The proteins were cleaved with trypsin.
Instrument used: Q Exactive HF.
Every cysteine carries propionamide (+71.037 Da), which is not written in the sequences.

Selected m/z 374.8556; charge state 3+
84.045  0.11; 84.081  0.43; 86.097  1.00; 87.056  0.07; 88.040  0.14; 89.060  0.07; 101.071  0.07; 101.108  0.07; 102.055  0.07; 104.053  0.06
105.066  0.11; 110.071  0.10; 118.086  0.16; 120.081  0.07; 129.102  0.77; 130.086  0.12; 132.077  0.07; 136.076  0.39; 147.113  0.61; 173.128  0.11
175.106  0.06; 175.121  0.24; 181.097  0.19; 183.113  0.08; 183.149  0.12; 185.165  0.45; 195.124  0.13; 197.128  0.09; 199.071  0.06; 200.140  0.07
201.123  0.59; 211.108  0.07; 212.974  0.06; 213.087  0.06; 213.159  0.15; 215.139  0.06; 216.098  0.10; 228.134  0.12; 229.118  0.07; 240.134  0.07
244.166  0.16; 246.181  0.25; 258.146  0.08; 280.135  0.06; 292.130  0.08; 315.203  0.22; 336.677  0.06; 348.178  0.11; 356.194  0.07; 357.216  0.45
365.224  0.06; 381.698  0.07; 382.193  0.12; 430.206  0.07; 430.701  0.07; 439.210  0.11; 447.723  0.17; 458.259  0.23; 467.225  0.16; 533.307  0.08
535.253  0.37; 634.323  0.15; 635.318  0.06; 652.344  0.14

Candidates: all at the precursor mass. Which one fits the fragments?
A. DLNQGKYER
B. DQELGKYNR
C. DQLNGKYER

Result: A, DLNQGKYER. b and y ions that find a matching peak: 5 for A, 1 for B and 3 for C.

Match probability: 0.98
Assignments:
84.045	Imm-E-H2O
84.081	Imm-K-NH3
86.097	Imm-L/I
87.056	Imm-N
88.040	a1
101.071	Imm-Q
101.108	Imm-K
102.055	Imm-E
136.076	Imm-Y
175.121	y1
201.123	a2
211.108	b2-H2O
229.118	b2
356.194	int(LNQ)
381.698	y6-H2O++
382.193	y6-NH3++
439.210	y7-NH3++
447.723	y7++
467.225	y3
634.323	y5-H2O
635.318	y5-NH3
652.344	y5